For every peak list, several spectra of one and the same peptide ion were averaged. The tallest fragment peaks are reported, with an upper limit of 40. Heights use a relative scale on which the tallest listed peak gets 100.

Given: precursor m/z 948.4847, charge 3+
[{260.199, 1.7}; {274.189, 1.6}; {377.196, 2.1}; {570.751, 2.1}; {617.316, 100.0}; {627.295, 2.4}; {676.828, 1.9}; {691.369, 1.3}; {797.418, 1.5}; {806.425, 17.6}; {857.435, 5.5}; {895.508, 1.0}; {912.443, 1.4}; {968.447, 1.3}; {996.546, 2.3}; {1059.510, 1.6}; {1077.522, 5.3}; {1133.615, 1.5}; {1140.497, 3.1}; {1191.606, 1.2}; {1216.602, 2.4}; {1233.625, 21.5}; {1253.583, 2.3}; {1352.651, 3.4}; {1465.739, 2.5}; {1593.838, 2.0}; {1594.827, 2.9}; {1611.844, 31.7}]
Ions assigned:
- b8, 968.45
- b10 +GD, 1140.50
- b10++, 570.75
- b11 +I, 1253.58
- b11++, 627.30
- b12 +V, 1352.65
- b12++, 676.83
- b13 +I, 1465.74
- b14 +K, 1593.84
- b14++, 797.42
- b14 13C, 1594.83
Candidate peptides:
1. MVTFHTNHGDIVIKTFDDKAPETVK | very likely, 90%
Formula: C127H199N33O39S | Bonds covered: 6 of 24 | Order not fixed by the main ion series: M1-H8, G9-D10, T15-K25

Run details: Material from Escherichia coli was analysed. Fragmentation = HCD.